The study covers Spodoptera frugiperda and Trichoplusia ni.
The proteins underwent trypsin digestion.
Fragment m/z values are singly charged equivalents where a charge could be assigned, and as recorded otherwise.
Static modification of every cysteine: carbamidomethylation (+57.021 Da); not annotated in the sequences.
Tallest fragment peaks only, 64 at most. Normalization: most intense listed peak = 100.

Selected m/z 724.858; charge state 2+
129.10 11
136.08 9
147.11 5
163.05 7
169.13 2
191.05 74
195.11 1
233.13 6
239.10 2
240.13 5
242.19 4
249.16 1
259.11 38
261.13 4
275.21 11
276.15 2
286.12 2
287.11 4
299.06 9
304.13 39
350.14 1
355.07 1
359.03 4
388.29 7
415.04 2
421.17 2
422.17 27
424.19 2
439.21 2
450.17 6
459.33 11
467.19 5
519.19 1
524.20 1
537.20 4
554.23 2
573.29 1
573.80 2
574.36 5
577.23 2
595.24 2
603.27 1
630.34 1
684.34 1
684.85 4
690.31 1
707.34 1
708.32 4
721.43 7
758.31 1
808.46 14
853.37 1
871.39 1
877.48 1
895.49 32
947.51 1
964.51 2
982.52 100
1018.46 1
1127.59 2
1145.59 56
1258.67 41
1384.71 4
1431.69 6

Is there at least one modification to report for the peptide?
Yes, the peptide is modified: carbamylation on the N-terminus and oxidation on M1.

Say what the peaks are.
147.11 y1
275.21 y2
388.29 y3
459.33 y4
574.36 y5
721.43 y6
808.46 y7
895.49 y8
982.52 y9
1145.59 y10
573.29 y10++
1258.67 y11
191.05 b1
304.13 b2
467.19 b3
554.23 b4
129.10 y1-H2O
877.48 y8-H2O
964.51 y9-H2O
1127.59 y10-H2O
240.13 b2-CH4SO
286.12 b2-H2O
163.05 a1
439.21 a3
242.19 internal LK
421.17 internal SFDA
136.08 imm. Y

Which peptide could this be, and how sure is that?
(+43.01)-M(+15.99)LYSSSFDALKK - 90%